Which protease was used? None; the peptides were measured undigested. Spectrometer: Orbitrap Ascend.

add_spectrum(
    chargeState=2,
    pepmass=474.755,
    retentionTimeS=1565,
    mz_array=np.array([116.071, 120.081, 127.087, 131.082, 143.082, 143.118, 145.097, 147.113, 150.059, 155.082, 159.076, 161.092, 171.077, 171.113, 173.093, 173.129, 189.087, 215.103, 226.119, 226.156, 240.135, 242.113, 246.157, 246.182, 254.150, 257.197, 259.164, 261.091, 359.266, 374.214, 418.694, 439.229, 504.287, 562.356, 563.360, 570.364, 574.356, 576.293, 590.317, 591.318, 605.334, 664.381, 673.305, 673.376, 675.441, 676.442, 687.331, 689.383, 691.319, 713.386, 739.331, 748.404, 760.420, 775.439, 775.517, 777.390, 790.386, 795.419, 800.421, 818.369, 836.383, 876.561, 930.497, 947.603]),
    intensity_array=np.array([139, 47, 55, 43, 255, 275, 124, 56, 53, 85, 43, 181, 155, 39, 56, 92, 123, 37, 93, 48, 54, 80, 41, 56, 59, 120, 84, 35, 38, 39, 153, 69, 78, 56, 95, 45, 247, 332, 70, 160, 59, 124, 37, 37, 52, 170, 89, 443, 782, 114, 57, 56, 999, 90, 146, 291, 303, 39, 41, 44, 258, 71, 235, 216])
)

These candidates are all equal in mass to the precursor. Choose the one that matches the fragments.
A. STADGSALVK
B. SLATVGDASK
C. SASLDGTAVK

A: STADGSALVK. The counts of b and y ions that match are 7 for A, 2 for B and 4 for C.

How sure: near certain
Annotated peaks: 147.113 -> y1, 246.182 -> y2, 359.266 -> y3, 574.356 -> y6, 689.383 -> y7, 760.420 -> y8, 189.087 -> b2, 171.077 -> b2-H2O, 242.113 -> b3-H2O, 161.092 -> a2